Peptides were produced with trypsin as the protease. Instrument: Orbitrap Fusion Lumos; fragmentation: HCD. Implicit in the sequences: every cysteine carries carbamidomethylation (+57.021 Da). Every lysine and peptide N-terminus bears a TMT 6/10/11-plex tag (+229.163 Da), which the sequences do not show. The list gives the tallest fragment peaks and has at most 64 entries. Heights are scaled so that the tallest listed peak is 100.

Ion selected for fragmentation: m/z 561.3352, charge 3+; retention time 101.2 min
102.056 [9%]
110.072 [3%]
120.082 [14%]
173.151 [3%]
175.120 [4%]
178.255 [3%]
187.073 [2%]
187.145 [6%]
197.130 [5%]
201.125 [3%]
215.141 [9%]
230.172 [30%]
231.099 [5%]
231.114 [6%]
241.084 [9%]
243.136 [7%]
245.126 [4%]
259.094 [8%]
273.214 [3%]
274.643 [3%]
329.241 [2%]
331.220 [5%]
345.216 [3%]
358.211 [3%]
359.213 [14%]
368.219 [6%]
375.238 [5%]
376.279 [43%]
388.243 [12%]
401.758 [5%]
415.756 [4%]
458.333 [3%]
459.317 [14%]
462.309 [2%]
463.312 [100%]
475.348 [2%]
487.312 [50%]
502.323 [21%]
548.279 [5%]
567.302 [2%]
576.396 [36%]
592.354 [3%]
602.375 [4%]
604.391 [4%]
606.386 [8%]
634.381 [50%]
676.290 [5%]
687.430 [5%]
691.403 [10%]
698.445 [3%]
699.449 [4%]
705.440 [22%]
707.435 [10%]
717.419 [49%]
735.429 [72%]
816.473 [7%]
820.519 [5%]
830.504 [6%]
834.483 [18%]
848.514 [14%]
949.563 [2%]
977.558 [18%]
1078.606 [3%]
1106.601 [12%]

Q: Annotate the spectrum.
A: 376.279 is y1 +K | 463.312 is y2 +S | 576.396 is y3 +L | 705.440 is y4 +E | 834.483 is y5 +E | 331.220 is b1 +T | 388.243 is b2 +G | 487.312 is b3 +V | 634.381 is b4 +F | 735.429 is b5 +T | 848.514 is b6 +I | 977.558 is b7 +E | 1106.601 is b8 +E | 687.430 is y4-18 | 816.473 is y5-18 | 717.419 is b5-18 | 830.504 is b6-18 | 459.317 is a3 | 606.386 is a4 | 707.435 is a5 | 820.519 is a6 | 949.563 is a7 | 1078.606 is a8 | 187.145 is int. TI-28 | 197.130 is int. TI-18 | 201.125 is int. LS | 215.141 is int. TI | 231.099 is int. EE-28 | 241.084 is int. EE-18 | 243.136 is int. IE | 259.094 is int. EE | 102.056 is imm(E) | 120.082 is imm(F) | 230.172 is cleaved tag

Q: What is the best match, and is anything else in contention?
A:
1. TGVFTIEELSK: very high, 99%

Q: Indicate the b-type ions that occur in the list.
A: b1, b2, b3, b4, b5, b6, b7 and b8.

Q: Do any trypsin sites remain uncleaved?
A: Count: 0.

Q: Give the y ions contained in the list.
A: y1, y2, y3, y4 and y5.

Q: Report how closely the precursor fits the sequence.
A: A theoretical m/z of 561.3307 puts the error at +8.0 ppm.